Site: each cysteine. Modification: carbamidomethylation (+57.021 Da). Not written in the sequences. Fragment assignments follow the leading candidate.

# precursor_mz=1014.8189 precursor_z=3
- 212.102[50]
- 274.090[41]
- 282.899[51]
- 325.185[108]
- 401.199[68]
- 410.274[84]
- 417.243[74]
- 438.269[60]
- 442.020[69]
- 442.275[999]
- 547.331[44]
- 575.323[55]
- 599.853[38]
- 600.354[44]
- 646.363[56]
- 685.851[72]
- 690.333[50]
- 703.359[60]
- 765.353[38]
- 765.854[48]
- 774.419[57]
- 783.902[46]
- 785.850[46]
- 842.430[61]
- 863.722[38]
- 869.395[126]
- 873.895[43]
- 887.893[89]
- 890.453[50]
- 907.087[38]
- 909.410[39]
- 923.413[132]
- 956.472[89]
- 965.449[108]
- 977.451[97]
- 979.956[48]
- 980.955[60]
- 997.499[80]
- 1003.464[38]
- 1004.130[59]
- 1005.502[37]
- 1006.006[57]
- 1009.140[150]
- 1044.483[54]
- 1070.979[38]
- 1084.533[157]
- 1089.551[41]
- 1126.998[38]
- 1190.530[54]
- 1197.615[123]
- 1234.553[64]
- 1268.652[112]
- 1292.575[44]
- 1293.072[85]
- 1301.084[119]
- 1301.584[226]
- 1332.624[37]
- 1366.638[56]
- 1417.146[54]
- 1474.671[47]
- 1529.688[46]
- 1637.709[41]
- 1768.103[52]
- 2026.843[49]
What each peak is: 442.275 y4 | 842.430 y8 | 956.472 y9 +N | 1084.533 y10 +Q | 1197.615 y11 +L | 1268.652 y12 +A | 703.359 y13(2+) +H | 1070.979 y20(2+) | 1234.553 y23(2+) +AQQ | 325.185 b3 +LPN | 438.269 b4 +I | 575.323 b5 +H | 646.363 b6 +A | 774.419 b7 +Q | 1637.709 b15 | 887.893 b16(2+) +H | 923.413 b17(2+) +A | 979.956 b18(2+) +L | 1301.084 b24(2+) | 1190.530 y22-NH3(2+) | 1292.575 b24-NH3(2+) | 410.274 a4 | 547.331 a5 | 1009.140 prec-NH3(3+) | 212.102 internal PN | 1293.072 b24-NH3(2+) 13C | 1301.584 b24(2+) 13C
Interpretation: LPNIHAQQGNSCTSEHALQNGEVDPAVR [probable]
PTMs: only the fixed ones | Organism: Sparus aurata | Observed mass: 3041.435 Da

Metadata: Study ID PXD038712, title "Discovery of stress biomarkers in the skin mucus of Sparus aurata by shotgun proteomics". Organism: Sparus aurata. Sample conditions: material: skin mucus; treatment: hypoxia. The proteins had been digested by trypsin. Tandem mass spectra were obtained on Q Exactive.